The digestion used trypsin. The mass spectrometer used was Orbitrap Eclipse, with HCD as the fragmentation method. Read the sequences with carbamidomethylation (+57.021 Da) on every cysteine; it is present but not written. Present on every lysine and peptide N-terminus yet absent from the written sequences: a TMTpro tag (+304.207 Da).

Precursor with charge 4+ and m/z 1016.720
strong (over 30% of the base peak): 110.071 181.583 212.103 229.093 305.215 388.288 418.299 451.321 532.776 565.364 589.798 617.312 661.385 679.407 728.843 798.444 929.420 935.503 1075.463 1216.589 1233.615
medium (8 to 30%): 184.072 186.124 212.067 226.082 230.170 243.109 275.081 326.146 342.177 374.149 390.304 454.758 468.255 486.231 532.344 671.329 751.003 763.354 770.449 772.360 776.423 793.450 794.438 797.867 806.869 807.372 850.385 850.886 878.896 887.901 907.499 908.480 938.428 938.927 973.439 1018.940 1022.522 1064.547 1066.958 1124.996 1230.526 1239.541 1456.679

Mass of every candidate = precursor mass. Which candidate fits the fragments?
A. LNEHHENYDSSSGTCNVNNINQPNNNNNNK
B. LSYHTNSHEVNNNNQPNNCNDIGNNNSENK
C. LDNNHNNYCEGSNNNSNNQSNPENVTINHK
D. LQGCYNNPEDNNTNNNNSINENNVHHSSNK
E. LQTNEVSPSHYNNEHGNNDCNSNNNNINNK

Result: A, LNEHHENYDSSSGTCNVNNINQPNNNNNNK. Ion types: b and y; matched: 23 for A, 4 for B, 2 for C, 5 for D and 4 for E.

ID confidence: 90%
Fragment ions: 451.321 -> y1 | 565.364 -> y2 | 679.407 -> y3 | 793.450 -> y4 | 907.499 -> y5 | 418.299 -> b1 | 532.344 -> b2 | 661.385 -> b3 | 798.444 -> b4 | 935.503 -> b5 | 468.255 -> b5^2 | 1064.547 -> b6 | 532.776 -> b6^2 | 589.798 -> b7^2 | 671.329 -> b8^2 | 1456.679 -> b9 | 728.843 -> b9^2 | 486.231 -> b9^3 | 772.360 -> b10^2 | 887.901 -> b13^2 | 938.428 -> b14^2 | 1075.463 -> b16^2 | 1124.996 -> b17^2 | 776.423 -> y4-NH3 | 763.354 -> b10-H2O^2 | 806.869 -> b11-H2O^2 | 850.385 -> b12-H2O^2 | 850.886 -> b12-NH3^2 | 878.896 -> b13-H2O^2 | 929.420 -> b14-H2O^2 | 1066.958 -> b16-NH3^2 | 1230.526 -> b19-NH3^2 | 390.304 -> a1 | 770.449 -> a4 | 212.103 -> int. PN | 229.093 -> int. NN | 243.109 -> int. NQ | 275.081 -> int. CN | 326.146 -> int. PNN | 342.177 -> int. NNI | 374.149 -> int. CNV | 110.071 -> imm. H | 305.215 -> whole tag | 807.372 -> b11-H2O^2 iso1 | 938.927 -> b14^2 iso1